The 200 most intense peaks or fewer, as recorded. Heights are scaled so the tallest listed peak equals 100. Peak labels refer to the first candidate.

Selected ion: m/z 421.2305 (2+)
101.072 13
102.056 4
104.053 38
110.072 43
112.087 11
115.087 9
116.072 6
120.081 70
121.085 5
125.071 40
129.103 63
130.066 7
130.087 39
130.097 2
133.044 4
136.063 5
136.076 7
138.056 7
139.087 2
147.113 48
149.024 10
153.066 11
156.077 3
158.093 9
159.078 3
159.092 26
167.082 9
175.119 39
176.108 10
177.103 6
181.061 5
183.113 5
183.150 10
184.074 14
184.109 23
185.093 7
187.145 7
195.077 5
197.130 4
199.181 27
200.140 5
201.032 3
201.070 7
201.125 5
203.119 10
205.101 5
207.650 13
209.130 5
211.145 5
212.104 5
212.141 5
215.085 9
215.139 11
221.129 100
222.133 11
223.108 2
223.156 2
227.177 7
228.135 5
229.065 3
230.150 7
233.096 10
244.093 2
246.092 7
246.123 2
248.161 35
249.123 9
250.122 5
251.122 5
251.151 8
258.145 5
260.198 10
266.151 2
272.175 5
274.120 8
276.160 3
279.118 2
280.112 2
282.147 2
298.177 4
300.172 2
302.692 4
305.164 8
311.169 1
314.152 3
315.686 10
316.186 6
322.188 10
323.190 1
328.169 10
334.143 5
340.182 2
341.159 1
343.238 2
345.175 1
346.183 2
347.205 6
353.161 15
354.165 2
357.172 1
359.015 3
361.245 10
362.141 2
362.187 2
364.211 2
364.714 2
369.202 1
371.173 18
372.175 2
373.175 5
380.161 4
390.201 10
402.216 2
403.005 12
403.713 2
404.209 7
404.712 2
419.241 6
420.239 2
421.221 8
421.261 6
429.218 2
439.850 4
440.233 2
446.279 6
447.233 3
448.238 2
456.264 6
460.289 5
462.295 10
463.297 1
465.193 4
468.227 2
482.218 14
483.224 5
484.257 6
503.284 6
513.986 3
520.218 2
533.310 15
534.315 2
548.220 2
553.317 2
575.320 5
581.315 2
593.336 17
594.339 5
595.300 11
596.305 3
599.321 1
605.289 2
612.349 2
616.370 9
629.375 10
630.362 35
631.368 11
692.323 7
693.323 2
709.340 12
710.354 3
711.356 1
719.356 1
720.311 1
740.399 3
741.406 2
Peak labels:
| m/z | ion |
|---|---|
| 104.053 | Imm-M |
| 120.081 | Imm-F |
| 121.085 | Imm-F M+1 |
| 129.103 | y(1)-H2O |
| 130.087 | y(1)-NH3 |
| 147.113 | y(1) |
| 221.129 | a(2) |
| 222.133 | a(2) M+1 |
| 230.150 | y(2)-H2O |
| 248.161 | y(2) |
| 249.123 | b(2) |
| 298.177 | internal TLT-H2O |
| 316.186 | internal TLT |
| 328.169 | internal MTL-H2O |
| 343.238 | y(3)-H2O |
| 346.183 | internal MTL |
| 361.245 | y(3) |
| 362.187 | y(6)-NH3²⁺ |
| 380.161 | b(3) |
| 462.295 | y(4) |
| 463.297 | y(4) M+1 |
| 575.320 | y(5)-H2O |
| 593.336 | y(5) |
| 594.339 | y(5) M+1 |
| 740.399 | y(6) |
| 741.406 | y(6) M+1 |
Candidates:
1) TFMTLTK (80%)
2) NPPSWLK (10%)
Neutral mass: 840.446 Da

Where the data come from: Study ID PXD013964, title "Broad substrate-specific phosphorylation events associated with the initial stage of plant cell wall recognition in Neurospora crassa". In terms of species, the sample is from Neurospora crassa. The sample: strain: FGSC 2489; genotype: wild type; medium: Vogel's salts, pre-grown on 2% sucrose; treatment: D-xylose; dose: 2 mM; time: 2 minute; extract: IMAC phosphopeptide enrichment. Proteins were subjected to digestion with trypsin. Analysis was carried out on Q Exactive.